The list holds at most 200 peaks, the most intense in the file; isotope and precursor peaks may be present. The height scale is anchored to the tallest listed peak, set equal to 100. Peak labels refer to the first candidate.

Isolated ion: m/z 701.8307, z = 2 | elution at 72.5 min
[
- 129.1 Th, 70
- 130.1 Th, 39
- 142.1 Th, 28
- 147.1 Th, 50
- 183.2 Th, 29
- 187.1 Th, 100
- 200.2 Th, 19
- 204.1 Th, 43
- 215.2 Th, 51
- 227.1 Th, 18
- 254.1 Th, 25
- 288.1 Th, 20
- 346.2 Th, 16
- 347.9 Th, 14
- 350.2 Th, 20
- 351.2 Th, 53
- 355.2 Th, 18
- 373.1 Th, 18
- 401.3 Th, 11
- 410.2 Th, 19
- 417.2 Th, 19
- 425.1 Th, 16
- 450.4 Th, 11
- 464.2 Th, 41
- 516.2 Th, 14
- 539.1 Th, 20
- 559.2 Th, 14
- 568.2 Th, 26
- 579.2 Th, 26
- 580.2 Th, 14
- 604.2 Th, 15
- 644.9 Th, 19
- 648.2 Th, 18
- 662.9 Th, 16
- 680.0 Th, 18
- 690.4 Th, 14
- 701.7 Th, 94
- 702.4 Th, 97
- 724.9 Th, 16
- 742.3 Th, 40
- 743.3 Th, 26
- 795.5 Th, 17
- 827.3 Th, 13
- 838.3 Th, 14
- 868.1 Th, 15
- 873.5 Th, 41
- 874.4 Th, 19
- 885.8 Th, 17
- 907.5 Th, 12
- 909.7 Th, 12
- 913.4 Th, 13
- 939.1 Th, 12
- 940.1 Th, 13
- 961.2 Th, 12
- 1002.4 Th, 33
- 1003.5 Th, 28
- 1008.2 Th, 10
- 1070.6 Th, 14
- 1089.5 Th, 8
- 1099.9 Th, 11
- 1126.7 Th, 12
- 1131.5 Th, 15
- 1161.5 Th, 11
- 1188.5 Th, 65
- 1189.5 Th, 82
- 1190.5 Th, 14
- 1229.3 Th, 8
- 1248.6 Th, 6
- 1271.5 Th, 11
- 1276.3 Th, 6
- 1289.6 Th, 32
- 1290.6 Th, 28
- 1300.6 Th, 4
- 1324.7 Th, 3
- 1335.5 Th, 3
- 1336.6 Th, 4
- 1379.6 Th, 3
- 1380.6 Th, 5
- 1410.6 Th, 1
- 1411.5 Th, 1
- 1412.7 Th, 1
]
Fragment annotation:
129.1	y1-H2O
147.1	y1
187.1	a2
204.1	y2
215.2	b2
254.1	b3-H2O
351.2	y3
373.1	a4
464.2	y4
579.2	y5
742.3	y6
873.5	y7
874.4	y7 isotope
1002.4	y8
1131.5	y9
1188.5	y10
1271.5	y11-H2O
1289.6	y11
1290.6	y11 isotope
Likeliest peptide: ITGEEMYDIFGK
Posterior probability: 0.99
Elemental formula: C63H95N13O21S; Calculated mass: 1401.6486 Da; Matched intensity: 41%; Bond coverage: 11 of 11; Precursor neutral mass: 1401.647 Da

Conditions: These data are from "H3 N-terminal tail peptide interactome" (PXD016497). organism=Xenopus laevis. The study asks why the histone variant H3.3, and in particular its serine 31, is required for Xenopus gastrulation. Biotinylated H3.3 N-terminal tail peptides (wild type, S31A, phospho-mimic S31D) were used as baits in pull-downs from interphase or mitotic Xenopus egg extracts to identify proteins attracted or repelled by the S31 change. Digest: trypsin. Instrument: Orbitrap Fusion (fragmentation by HCD). MS2 resolution: low (0.5 m/z tolerance).